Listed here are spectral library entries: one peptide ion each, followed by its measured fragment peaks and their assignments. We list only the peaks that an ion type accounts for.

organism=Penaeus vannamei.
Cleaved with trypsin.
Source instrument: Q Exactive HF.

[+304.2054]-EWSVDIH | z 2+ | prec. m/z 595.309
(110.072, 40) "imm. H"; (156.077, 100) "y(1)+";
(159.093, 3) "imm. W"; (201.124, 5) "internal DI-CO";
(229.119, 7) "internal DI"; (251.151, 6) "y(2)-H2O+";
(269.161, 23) "y(2)+"; (384.189, 4) "y(3)+";
(434.250, 26) "b(1)+"; (592.339, 3) "a(2)+";
(620.333, 9) "b(2)+"; (689.351, 5) "b(3)-H2O+";
(707.363, 9) "b(3)+"; (806.431, 3) "b(4)+";
(921.458, 40) "b(5)+"; (1034.537, 3) "b(6)+"
Confidence: 0.98

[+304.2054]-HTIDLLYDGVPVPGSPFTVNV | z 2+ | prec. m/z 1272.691
(136.075, 10) "imm. Y"; (155.081, 12) "internal PG";
(169.133, 18) "internal VP-CO"; (197.127, 16) "internal VP";
(214.118, 17) "y(2)-H2O+"; (217.134, 30) "internal PF-CO";
(224.102, 13) "internal PGS-H2O"; (232.129, 24) "y(2)+";
(242.114, 46) "internal PGS"; (245.129, 37) "internal PF";
(305.209, 17) "cleaved tag"; (328.165, 58) "internal PFT-H2O";
(346.175, 46) "internal PFT"; (414.273, 22) "a(1)+";
(442.268, 65) "b(1)+"; (445.243, 27) "internal PFTV";
(486.233, 27) "internal PGSPF"; (525.304, 16) "b(2)-H2O+";
(543.323, 25) "b(2)+"; (559.283, 17) "internal PFTVN";
(587.279, 21) "internal PGSPFT"; (656.404, 24) "b(3)+";
(658.350, 20) "y(6)-H2O+"; (676.363, 33) "y(6)+";
(771.428, 100) "b(4)+"; (884.510, 77) "b(5)+";
(900.453, 13) "y(9)-NH3+"; (917.470, 63) "y(9)+";
(997.592, 56) "b(6)+"; (1113.586, 12) "y(11)+";
(1160.664, 26) "b(7)+"; (1275.683, 46) "b(8)+";
(1332.711, 39) "b(9)+"; (1403.778, 27) "a(10)+";
(1431.782, 59) "b(10)+"; (1627.896, 19) "b(12)+"
Confidence: 0.99

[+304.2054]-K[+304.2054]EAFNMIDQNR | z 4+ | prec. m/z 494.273
(104.053, 65) "imm. M"; (175.119, 100) "y(1)+";
(369.257, 28) "b(1)++"; (417.221, 39) "y(3)+";
(433.780, 46) "b(2)++"; (469.299, 58) "b(3)++";
(532.248, 87) "y(4)+"; (542.834, 27) "b(4)++";
(599.855, 94) "b(5)++"; (645.333, 39) "y(5)+"
Confidence: 0.99

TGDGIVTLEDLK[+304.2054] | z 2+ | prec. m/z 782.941
(159.076, 18) "b(2)+"; (274.102, 23) "b(3)+";
(313.114, 18) "b(4)-H2O+"; (331.124, 52) "b(4)+";
(416.214, 75) "a(5)+"; (426.198, 28) "b(5)-H2O+";
(444.207, 31) "b(5)+"; (451.315, 100) "y(1)+";
(564.399, 51) "y(2)+"; (679.430, 30) "y(3)+";
(808.471, 34) "y(4)+"; (921.562, 26) "y(5)+";
(1022.606, 57) "y(6)+"; (1121.672, 38) "y(7)+"
Confidence: 0.99

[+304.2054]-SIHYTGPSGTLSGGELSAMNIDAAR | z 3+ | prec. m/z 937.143
(110.071, 59) "imm. H"; (136.075, 38) "imm. Y";
(175.118, 54) "y(1)+"; (317.193, 73) "y(3)+";
(321.695, 36) "b(3)++"; (392.241, 36) "b(1)+";
(432.218, 25) "y(4)+"; (482.259, 35) "b(6)++";
(487.312, 19) "b(2)-H2O+"; (505.325, 46) "b(2)+";
(593.809, 25) "b(9)-H2O++"; (602.811, 20) "b(9)++";
(614.385, 18) "a(3)+"; (642.390, 62) "b(3)+";
(644.331, 100) "b(10)-H2O++"; (653.334, 27) "b(10)++";
(653.837, 28) "b(10)++ M+1"; (659.344, 24) "y(6)+";
(790.384, 31) "y(7)+"; (805.452, 41) "b(4)+";
(861.428, 39) "y(8)+"; (874.934, 20) "b(15)++";
(888.479, 21) "b(5)-H2O+"; (906.483, 20) "b(5)+";
(948.456, 85) "y(9)+"; (963.511, 22) "b(6)+";
(1061.534, 52) "y(10)+"; (1247.592, 19) "y(12)+";
(1304.624, 30) "y(13)+"; (1305.635, 33) "y(13)+ M+1";
(1391.657, 52) "y(14)+"
Confidence: 0.99